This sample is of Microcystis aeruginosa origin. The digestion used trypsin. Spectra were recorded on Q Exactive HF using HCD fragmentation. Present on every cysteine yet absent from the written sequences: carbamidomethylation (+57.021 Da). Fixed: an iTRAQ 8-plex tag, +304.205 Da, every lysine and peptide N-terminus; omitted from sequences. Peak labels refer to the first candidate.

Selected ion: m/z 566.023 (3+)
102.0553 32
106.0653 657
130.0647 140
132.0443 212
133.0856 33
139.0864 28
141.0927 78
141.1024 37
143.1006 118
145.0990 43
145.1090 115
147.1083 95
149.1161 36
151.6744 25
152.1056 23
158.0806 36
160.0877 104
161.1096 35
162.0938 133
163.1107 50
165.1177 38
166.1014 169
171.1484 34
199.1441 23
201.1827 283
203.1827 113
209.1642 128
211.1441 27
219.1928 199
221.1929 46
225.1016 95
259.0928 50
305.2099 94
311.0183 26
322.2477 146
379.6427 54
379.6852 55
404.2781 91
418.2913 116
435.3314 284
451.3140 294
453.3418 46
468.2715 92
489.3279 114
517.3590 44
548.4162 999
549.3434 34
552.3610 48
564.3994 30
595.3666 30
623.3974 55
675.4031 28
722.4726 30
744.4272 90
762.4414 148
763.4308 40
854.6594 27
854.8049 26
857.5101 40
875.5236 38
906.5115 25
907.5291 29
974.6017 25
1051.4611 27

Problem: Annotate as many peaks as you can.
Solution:
mz,ion
305.21,cleaved tag
418.29,b1
451.31,y1
489.33,b2
552.36,y2
595.37,y8-H2O 2+
623.40,y3
675.40,b3
722.47,y4
744.43,b4-H2O
762.44,b4
857.51,b5-H2O
875.52,b5
974.60,b6

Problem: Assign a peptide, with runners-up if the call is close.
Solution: IAWSIVVATK (near certain, 99%)

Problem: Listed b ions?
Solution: b1, b2, b3, b4, b5 and b6.

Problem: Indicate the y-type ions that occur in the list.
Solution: y1, y2, y3 and y4.

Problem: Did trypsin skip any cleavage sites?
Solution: Count: 0.

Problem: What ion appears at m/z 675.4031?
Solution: m/z 675.4031 corresponds to b3, i.e. the first 3 residues (IAW), charge 1+.